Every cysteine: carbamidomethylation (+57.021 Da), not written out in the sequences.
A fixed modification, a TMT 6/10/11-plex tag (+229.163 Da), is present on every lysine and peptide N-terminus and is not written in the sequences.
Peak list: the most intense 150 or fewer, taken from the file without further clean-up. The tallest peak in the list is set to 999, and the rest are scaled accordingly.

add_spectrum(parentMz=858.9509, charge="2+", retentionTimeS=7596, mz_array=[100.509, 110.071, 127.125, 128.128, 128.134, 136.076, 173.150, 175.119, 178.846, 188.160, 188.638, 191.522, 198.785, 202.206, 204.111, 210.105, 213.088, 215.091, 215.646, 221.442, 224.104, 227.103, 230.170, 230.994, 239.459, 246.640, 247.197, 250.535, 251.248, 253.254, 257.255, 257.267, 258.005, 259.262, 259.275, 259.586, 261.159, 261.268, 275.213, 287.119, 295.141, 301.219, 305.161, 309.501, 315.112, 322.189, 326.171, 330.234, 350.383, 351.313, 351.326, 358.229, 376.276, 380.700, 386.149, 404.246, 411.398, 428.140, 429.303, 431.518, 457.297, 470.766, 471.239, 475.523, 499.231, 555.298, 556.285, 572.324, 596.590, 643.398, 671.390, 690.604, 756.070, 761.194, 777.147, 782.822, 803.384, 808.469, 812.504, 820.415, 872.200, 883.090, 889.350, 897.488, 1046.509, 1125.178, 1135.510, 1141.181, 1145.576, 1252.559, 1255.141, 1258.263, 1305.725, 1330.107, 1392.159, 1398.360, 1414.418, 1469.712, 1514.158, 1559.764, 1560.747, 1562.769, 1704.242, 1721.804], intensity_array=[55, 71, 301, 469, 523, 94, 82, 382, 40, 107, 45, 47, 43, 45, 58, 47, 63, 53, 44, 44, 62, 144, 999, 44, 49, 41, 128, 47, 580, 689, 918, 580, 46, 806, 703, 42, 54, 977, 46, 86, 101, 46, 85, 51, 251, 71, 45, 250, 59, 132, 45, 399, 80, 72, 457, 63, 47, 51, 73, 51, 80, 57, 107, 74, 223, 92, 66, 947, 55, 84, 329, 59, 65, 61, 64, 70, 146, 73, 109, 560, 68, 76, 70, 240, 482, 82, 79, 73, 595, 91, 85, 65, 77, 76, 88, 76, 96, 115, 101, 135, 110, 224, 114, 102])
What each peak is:
175.119,y1
322.189,y2
820.415,y7
1046.509,y9
1145.576,y10
358.229,b1
457.297,b2
572.324,b3
671.390,b4
897.488,b6
305.161,y2-NH3
803.384,y7-NH3
555.298,b3-NH3
330.234,a1
429.303,a2
643.398,a4
315.112,int. PGC
326.171,int. VPE
386.149,int. PGCA
499.231,int. PGCAI
230.170,cleaved tag
127.125,reporter ion
128.128,reporter ion
128.134,reporter ion
Putative IDs:
- QVDVPEPGCAIFR (confident, 99%)
Modified residues: only the fixed ones | Formula: C73[13C]4H122N19[15N]O22S | Precursor mass error: +0.3 ppm | Intensity explained: 43% | Cleavages seen: 7 of 12 | Observed mass: 1715.887 Da | Order not fixed by the main ion series: P5-E6, P7-I11

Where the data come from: The sample derives from Mytilus galloprovincialis. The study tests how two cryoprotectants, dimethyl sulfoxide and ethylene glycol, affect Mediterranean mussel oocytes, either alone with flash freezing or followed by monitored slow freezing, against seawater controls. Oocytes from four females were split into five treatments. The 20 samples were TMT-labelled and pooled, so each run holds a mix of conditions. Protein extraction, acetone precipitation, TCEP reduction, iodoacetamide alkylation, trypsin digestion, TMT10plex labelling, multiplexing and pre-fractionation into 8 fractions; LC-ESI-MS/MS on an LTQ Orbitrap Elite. Proteins were proteolysed with trypsin. Acquisition instrument: LTQ Orbitrap Elite.